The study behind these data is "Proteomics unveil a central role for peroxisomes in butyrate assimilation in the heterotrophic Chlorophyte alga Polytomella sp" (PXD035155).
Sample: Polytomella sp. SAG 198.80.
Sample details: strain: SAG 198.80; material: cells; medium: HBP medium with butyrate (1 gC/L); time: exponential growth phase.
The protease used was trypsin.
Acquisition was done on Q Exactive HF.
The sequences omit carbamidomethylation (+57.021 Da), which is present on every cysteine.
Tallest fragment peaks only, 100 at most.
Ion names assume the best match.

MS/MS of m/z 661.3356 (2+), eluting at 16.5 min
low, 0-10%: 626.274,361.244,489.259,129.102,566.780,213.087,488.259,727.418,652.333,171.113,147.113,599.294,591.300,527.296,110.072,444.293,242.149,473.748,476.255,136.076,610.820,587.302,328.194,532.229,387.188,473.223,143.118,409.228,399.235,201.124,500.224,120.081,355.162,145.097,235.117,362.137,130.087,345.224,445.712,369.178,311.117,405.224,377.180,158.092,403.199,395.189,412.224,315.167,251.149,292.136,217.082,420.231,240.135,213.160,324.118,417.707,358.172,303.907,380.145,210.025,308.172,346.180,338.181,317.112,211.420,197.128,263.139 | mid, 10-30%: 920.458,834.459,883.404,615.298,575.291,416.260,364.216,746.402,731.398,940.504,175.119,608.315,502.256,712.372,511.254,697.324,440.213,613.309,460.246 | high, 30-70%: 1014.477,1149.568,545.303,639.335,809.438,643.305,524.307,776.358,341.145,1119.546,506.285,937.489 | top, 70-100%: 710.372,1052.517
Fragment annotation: 129.10: y1-H2O; 130.09: y1-NH3; 136.08: imm(Y); 143.12: internal-VA-CO; 145.10: a2; 147.11: y1; 171.11: internal-VA; 213.09: internal-PD; 242.15: a3; 341.15: internal-PDQ; 361.24: y3; 362.14: internal-DYT-H2O; 380.15: internal-DYT; 405.22: y7²⁺; 440.21: internal-PDQV; 460.25: y8-H2O²⁺; 511.25: internal-PDQVA; 524.31: y4; 566.78: y10-NH3²⁺; 575.29: y10²⁺; 626.27: internal-PDQVAD; 639.34: y5; 652.33: parent-H2O²⁺; 710.37: y6; 809.44: y7; 937.49: y8; 1052.52: y9; 1149.57: y10
Suggested sequence: ATPDQVADYTLK
How sure: near certain, 99%
Modifications: none; Elemental formula: C58H92N14O21; Backbone bonds with an ion: 9 of 11; Precursor neutral mass: 1320.657 Da; Order not fixed by the main ion series: A1-T2, T10-L11